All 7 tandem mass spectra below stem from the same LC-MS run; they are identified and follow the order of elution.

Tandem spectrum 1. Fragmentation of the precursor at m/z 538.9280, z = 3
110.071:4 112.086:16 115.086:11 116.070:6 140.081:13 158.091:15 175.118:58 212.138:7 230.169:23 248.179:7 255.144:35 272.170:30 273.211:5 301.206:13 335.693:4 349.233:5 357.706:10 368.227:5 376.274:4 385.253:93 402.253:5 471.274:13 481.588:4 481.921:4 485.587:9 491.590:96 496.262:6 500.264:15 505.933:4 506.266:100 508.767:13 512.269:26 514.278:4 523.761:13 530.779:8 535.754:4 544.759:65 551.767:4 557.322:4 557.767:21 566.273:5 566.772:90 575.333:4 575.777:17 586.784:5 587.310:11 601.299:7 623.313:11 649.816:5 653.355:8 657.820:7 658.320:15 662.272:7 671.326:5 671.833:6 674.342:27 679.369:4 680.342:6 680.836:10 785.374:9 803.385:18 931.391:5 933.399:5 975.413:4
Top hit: (tmt)-ATS(ph)SRESSDLPR, 95%
Chemical formula: C59[13C]4H109N19[15N]O27P | Calculated mass: 1613.7613 Da | Backbone bonds with an ion: 9 of 11 | Species: Chlamydomonas reinhardtii | Measured neutral mass: 1613.762 Da
Assignments: immonium R-NH3 = 112.086 | y1-NH3 = 158.091 | y1 = 175.118 | tag ion = 230.169 | y2-NH3 = 255.144 | y2 = 272.170 | a1 = 273.211 | b1 = 301.206 | b5-H3PO4²⁺ = 357.706 | y3-NH3 = 368.227 | y3 = 385.253 | b2 = 402.253 | b3-H3PO4 = 471.274 | prec-H3PO4³⁺ = 506.266 | y9²⁺ = 523.761 | b9-H3PO4²⁺ = 566.772 | y5 = 587.310 | b10-H3PO4²⁺ = 623.313 | y6 = 674.342 | y7-H2O = 785.374 | y7 = 803.385

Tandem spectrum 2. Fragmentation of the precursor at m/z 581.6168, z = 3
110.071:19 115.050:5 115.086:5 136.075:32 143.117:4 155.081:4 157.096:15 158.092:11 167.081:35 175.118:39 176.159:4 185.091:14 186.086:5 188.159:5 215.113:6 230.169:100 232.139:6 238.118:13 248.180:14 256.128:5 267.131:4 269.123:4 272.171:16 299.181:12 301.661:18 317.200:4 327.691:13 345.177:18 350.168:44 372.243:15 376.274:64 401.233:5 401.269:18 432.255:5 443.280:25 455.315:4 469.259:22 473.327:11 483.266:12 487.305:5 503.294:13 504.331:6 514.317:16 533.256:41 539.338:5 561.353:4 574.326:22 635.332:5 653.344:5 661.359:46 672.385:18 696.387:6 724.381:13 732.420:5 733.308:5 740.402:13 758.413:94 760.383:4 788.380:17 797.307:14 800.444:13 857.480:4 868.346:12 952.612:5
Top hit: (tmt)-SM(ox)S(ph)PSAVPSAASLGR, 98%
Chemical formula: C66[13C]4H121N19[15N]O27PS | Calculated mass: 1741.8273 Da | Backbone bonds with an ion: 9 of 14 | Species: Chlamydomonas reinhardtii | Measured neutral mass: 1741.829 Da
Assignments: y1-NH3 = 158.092 | y1 = 175.118 | y2-NH3 = 215.113 | tag ion = 230.169 | y2 = 232.139 | internal PSA-H2O = 238.118 | internal PSA = 256.128 | b1 = 317.200 | y4 = 432.255 | y5 = 503.294 | b3-H3PO4 = 533.256 | y6 = 574.326 | y7 = 661.359 | y8-H2O = 740.402 | y8 = 758.413 | b6-H3PO4 = 788.380 | b5-H2O = 797.307 | y9 = 857.480 | b6-H2O = 868.346

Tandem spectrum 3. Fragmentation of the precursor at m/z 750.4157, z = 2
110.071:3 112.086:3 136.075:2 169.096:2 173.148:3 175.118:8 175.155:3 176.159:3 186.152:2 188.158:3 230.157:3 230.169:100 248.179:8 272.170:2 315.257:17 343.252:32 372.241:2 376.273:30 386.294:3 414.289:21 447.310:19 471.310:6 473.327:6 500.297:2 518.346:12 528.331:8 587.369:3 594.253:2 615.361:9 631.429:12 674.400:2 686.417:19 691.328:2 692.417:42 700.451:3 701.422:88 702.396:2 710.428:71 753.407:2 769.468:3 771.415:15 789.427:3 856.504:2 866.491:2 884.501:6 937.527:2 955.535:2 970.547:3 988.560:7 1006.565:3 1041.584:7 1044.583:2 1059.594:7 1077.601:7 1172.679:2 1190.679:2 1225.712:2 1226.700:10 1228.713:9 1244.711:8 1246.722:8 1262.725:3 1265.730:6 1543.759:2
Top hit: (tmt)-LAGGSSS(ph)LAAK(tmt), 98%
Chemical formula: C56[13C]8H113N14[15N]2O22P | Calculated mass: 1498.8162 Da | Backbone bonds with an ion: 10 of 10 | Species: Chlamydomonas reinhardtii | Measured neutral mass: 1498.817 Da
Assignments: tag ion = 230.169 | a1 = 315.257 | b1 = 343.252 | y1 = 376.273 | a2 = 386.294 | b2 = 414.289 | y2 = 447.310 | b3 = 471.310 | y3 = 518.346 | b4 = 528.331 | a5 = 587.369 | b5 = 615.361 | y4 = 631.429 | a6 = 674.400 | y5-H3PO4 = 700.451 | prec-H3PO4²⁺ = 701.422 | b6 = 702.396 | b7-H3PO4 = 771.415 | b8-H3PO4 = 884.501 | b9-H3PO4 = 955.535 | y9-H3PO4 = 988.560 | y10-H3PO4 = 1059.594

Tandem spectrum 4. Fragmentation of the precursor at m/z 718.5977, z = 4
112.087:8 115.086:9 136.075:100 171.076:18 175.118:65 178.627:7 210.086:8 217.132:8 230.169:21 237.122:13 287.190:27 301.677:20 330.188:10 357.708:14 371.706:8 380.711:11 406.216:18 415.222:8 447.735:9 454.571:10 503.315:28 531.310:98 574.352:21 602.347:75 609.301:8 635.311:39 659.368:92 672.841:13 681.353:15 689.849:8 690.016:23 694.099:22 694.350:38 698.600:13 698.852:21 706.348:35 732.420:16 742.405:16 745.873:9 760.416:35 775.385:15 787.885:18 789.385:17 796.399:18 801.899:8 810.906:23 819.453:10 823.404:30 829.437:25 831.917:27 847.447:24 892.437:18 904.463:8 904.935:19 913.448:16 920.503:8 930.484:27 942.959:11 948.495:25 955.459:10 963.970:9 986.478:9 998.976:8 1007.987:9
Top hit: (tmt)-GPFAGTSTYATEYRPRT(ph)APAYER, 99%
Chemical formula: C122[13C]4H189N33[15N]O41P | Calculated mass: 2870.3592 Da | Backbone bonds with an ion: 10 of 22 | Species: Chlamydomonas reinhardtii | Measured neutral mass: 2870.362 Da
Assignments: immonium R-NH3 = 112.087 | immonium Y = 136.075 | y1 = 175.118 | tag ion = 230.169 | b1 = 287.190 | a3 = 503.315 | b3 = 531.310 | a4 = 574.352 | b4 = 602.347 | y5 = 635.311 | b5 = 659.368 | y11-H3PO4²⁺ = 681.353 | prec-H3PO4⁴⁺ = 694.099 | prec-H3PO4⁴⁺ isotope = 694.350 | y6 = 706.348 | a6 = 732.420 | b6-H2O = 742.405 | y12-H3PO4²⁺ = 745.873 | b6 = 760.416 | y7-H3PO4 = 789.385 | y13-H3PO4²⁺ = 796.399 | a7 = 819.453 | b7-H2O = 829.437 | y14-H3PO4²⁺ = 831.917 | b7 = 847.447 | y15-H3PO4²⁺ = 913.448 | a8 = 920.503 | b8-H2O = 930.484 | b8 = 948.495 | y16-H3PO4²⁺ = 963.970

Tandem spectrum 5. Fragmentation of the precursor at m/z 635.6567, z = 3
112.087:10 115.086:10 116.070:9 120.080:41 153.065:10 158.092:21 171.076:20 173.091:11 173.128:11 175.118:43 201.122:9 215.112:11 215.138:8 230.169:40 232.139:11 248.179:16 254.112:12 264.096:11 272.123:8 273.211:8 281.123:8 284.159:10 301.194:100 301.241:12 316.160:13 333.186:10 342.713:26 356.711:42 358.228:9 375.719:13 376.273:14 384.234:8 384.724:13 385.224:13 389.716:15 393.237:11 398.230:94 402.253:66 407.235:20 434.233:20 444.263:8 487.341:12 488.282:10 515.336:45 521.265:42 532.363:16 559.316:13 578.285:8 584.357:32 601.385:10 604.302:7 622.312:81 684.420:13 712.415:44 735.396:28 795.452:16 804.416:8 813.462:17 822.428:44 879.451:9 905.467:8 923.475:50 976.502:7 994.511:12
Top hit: (tmt)-ATLS(ph)QTATSLTSTTGR, 98%
Chemical formula: C72[13C]4H135N21[15N]O32P | Calculated mass: 1903.9455 Da | Backbone bonds with an ion: 12 of 15 | Species: Chlamydomonas reinhardtii | Measured neutral mass: 1903.948 Da
Assignments: immonium R-NH3 = 112.087 | y1-NH3 = 158.092 | internal TA = 173.091 | internal SL-CO = 173.128 | y1 = 175.118 | internal SL = 201.122 | y2-NH3 = 215.112 | internal TL = 215.138 | tag ion = 230.169 | y2 = 232.139 | a1 = 273.211 | y3-NH3 = 316.160 | y3 = 333.186 | b2 = 402.253 | y4 = 434.233 | a3 = 487.341 | b3 = 515.336 | y5 = 521.265 | b4-H3PO4 = 584.357 | y6-H2O = 604.302 | y6 = 622.312 | b5-H3PO4 = 712.415 | y7 = 735.396 | y8-H2O = 804.416 | b6-H3PO4 = 813.462 | y8 = 822.428 | y9-H2O = 905.467 | y9 = 923.475 | y10-H2O = 976.502 | y10 = 994.511

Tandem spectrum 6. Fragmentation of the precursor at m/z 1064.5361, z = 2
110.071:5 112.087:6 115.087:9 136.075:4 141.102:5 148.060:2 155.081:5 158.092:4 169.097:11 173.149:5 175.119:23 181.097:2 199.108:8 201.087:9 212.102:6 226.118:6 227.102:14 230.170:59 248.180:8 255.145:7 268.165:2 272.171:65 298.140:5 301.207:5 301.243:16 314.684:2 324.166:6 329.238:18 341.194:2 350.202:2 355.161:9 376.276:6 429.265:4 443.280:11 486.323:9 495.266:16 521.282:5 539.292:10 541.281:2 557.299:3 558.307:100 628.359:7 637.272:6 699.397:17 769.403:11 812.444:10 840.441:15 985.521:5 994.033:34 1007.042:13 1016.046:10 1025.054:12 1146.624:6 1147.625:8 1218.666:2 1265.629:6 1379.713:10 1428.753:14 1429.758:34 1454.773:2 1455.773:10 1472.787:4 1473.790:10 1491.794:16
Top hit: (tmt)-VNDPNAPEQALIPTS(ph)PR, 98%
Chemical formula: C86[13C]4H148N24[15N]O32P | Calculated mass: 2127.0564 Da | Backbone bonds with an ion: 9 of 16 | Species: Chlamydomonas reinhardtii | Measured neutral mass: 2127.058 Da
Assignments: immonium R-NH3 = 112.087 | internal AP-CO = 141.102 | y1-NH3 = 158.092 | internal AP = 169.097 | y1 = 175.119 | internal PT-H2O = 181.097 | internal PT = 199.108 | internal PN = 212.102 | internal PE = 227.102 | tag ion = 230.170 | y2-NH3 = 255.145 | y2 = 272.171 | internal APE = 298.140 | a1 = 301.243 | b1 = 329.238 | y3-H3PO4 = 341.194 | internal PEQ = 355.161 | b2 = 443.280 | y5-H3PO4 = 539.292 | b3-NH3 = 541.281 | b3 = 558.307 | y5 = 637.272 | b5 = 769.403 | a6 = 812.444 | b6 = 840.441 | b10 = 1265.629 | y14-H3PO4 = 1472.787 | b12-H2O = 1473.790 | b12 = 1491.794

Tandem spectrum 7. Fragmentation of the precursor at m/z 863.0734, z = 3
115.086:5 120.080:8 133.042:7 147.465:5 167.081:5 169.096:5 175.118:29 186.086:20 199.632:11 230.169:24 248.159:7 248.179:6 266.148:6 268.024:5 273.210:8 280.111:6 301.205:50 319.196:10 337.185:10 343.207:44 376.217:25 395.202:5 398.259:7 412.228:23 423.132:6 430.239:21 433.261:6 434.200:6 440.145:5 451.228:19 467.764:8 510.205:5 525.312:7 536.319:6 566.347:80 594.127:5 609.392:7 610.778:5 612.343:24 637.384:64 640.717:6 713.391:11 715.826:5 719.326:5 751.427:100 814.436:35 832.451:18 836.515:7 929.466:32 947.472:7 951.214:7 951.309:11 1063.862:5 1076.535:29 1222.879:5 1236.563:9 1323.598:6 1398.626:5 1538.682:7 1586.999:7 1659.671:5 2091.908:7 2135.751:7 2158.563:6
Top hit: (tmt)-APPAANLSGTGSC(cam)FDTTSLS(ph)PAR, 98%
Chemical formula: C103[13C]4H173N29[15N]O40PS | Calculated mass: 2586.1988 Da | Backbone bonds with an ion: 8 of 22 | Species: Chlamydomonas reinhardtii | Measured neutral mass: 2586.198 Da
Assignments: immonium F = 120.080 | immonium C(cam) = 133.042 | internal PA = 169.096 | y1 = 175.118 | internal AN = 186.086 | tag ion = 230.169 | internal PPA = 266.148 | a1 = 273.210 | b1 = 301.205 | internal PPAA = 337.185 | y3 = 343.207 | b2 = 398.259 | y4-H3PO4 = 412.228 | internal C(cam)FD = 423.132 | internal PPAAN = 451.228 | y4 = 510.205 | y5-H3PO4 = 525.312 | b4 = 566.347 | a5 = 609.392 | y6-H3PO4 = 612.343 | b5 = 637.384 | y7-H3PO4 = 713.391 | b6 = 751.427 | y8-H3PO4 = 814.436 | y9-H3PO4 = 929.466 | y10-H3PO4 = 1076.535 | y11-H3PO4 = 1236.563 | y12-H3PO4 = 1323.598 | y15-H3PO4 = 1538.682

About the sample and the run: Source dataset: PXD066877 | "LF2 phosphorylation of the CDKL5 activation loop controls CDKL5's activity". Material from Chlamydomonas reinhardtii was analysed. Peptides were generated by digestion with trypsin. Fragmentation technique: HCD.